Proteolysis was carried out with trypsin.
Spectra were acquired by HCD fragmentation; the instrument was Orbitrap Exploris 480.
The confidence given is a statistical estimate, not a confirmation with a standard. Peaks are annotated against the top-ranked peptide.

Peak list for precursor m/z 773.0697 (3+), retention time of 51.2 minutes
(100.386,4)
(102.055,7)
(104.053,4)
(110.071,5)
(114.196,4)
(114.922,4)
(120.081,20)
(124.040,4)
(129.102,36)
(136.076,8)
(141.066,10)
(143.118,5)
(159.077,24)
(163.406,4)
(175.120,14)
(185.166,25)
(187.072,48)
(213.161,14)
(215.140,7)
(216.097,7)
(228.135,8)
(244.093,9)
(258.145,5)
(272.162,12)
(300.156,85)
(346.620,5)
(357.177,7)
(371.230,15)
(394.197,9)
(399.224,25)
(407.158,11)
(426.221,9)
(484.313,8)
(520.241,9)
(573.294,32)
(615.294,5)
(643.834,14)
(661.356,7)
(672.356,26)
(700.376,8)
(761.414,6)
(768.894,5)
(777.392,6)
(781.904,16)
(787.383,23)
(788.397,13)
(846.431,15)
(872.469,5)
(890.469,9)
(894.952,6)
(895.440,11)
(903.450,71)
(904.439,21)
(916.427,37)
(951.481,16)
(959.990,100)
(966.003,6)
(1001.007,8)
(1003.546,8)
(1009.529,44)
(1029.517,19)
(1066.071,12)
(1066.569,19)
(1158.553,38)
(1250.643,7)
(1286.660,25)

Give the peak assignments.
102.055: immonium E
110.071: immonium H
120.081: immonium F
136.076: immonium Y
159.077: a2
175.120: y1
185.166: internal LV-CO
187.072: b2
213.161: internal LV
216.097: internal NE-CO
228.135: internal LN
244.093: internal NE
258.145: internal KE
272.162: a3
300.156: b3
357.177: internal LNE
371.230: a4
394.197: y6++
399.224: b4
407.158: internal NEY
426.221: y3
484.313: internal LKEI
520.241: internal LNEY
573.294: y4
643.834: y10++
672.356: y5
700.376: y11++
781.904: y12++
787.383: y6
846.431: y13++
903.450: y14++
916.427: y7
951.481: y15-NH3++
959.990: y15++
1001.007: y16-NH3++
1009.529: y16++
1029.517: y8
1066.071: y17++
1066.569: y17++ iso1
1158.553: y9
1286.660: y10

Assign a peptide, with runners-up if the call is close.
1) GELVLNEYLKEIEDVFNHR (confidence 99%)

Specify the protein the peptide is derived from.
O-phosphoseryl-tRNA(Sec) selenium transferase (spcS, Q6LZM9, Methanococcus maripaludis), residues 18 to 36.